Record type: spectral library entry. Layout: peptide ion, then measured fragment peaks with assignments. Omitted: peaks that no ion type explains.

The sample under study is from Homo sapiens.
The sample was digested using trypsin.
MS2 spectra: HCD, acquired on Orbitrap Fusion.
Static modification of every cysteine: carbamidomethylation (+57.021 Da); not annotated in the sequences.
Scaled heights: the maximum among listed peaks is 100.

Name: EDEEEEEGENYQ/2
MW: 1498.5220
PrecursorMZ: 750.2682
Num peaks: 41
102.055 13 a1
130.050 58 y1-NH3
136.076 55 imm. Y
147.077 100 y1
187.072 10 internal EG
227.067 15 b2-H2O
241.082 28 internal EE-H2O
245.077 16 b2
250.119 15 internal NY-CO
259.093 37 internal EE
278.114 9 internal NY
293.113 8 y2-NH3
298.104 5 internal EEG-H2O
301.115 12 internal GEN
310.140 50 y2
316.114 5 internal EEG
356.109 25 b3-H2O
370.125 20 internal EEE-H2O
374.120 21 b3
388.135 20 internal EEE
407.156 10 y3-NH3
424.183 9 y3
464.178 13 internal GENY
485.152 21 b4-H2O
503.163 19 b4
517.178 5 internal EEEE
593.222 18 y5-NH3
610.248 6 y5
614.195 15 b5-H2O
632.206 19 b5
722.264 10 y6-NH3
739.291 5 y6
743.238 10 b6-H2O
761.248 16 b6
851.306 6 y7-NH3
872.280 5 b7-H2O
890.291 11 b7
929.303 5 b8-H2O
947.313 8 b8
1076.355 8 b9
1190.397 5 b10
Confidence in the match: near certain, 99%

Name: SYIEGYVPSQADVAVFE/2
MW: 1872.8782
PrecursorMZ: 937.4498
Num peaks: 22
102.055 10 imm. E
120.081 64 imm. F
136.075 21 imm. Y
148.060 15 y1
223.107 12 a2
251.102 23 b2
286.140 8 internal ADV
295.129 100 y2
313.150 11 internal PSQ
364.187 12 b3
384.188 12 internal PSQA
465.234 8 y4
499.214 44 internal PSQAD
532.239 14 b5-H2O
550.250 8 b5
598.283 36 internal PSQADV
685.318 11 a6
695.303 15 b6-H2O
713.312 22 b6
812.380 24 b7
1062.506 23 y10
1310.582 15 b12
Confidence in the match: near certain, 98%

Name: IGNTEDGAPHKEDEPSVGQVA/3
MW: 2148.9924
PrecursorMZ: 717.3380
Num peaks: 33
101.071 18 imm. Q
143.118 11 a2
171.113 29 b2
186.087 40 internal GQ
189.123 92 y2
216.098 10 internal NT
268.129 11 b3-NH3
285.156 57 b3
357.177 11 y4-NH3
358.208 18 a4
386.204 16 b4
469.241 28 internal PSVGQ
497.236 13 b5-H2O
515.245 10 b5
613.247 38 b6-NH3
630.274 21 b6
657.358 12 y7
736.327 14 internal PHKEDE
740.321 16 b8-H2O
741.306 21 b8-NH3
747.328 31 b14 2+
758.331 17 b8
795.852 12 b15 2+
830.367 36 b16-H2O 2+
839.371 54 b16 2+
879.899 28 b17-H2O 2+
888.904 39 b17 2+
908.411 19 b18-H2O 2+
917.417 51 b18 2+
972.441 25 b19-H2O 2+
981.446 100 b19 2+
992.446 10 b10
1493.651 18 b14
Confidence in the match: near certain, 99%

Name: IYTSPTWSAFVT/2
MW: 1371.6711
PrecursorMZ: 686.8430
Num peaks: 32
102.055 9 y1-H2O
120.066 31 y1
120.081 100 imm. F
136.076 21 imm. Y
159.092 12 imm. W
201.124 14 y2-H2O
219.113 4 internal AF
219.134 34 y2
219.149 17 internal FV-CO
247.144 9 internal FV
249.160 44 a2
277.155 27 b2
306.145 16 internal SAF
360.192 6 b3-H2O
367.177 9 internal PTW-H2O
378.202 8 b3
385.187 8 internal PTW
405.214 7 internal SAFV
447.226 8 b4-H2O
472.218 8 internal SPTW
543.257 10 internal PTWSA
645.325 5 b6-H2O
663.336 7 b6
690.325 14 internal PTWSAF
831.405 7 b7-H2O
849.415 5 b7
890.441 5 y8-H2O
918.436 10 b8-H2O
989.474 26 b9-H2O
1007.484 18 b9
1136.542 11 b10-H2O
1154.552 9 b10
Confidence in the match: near certain, 99%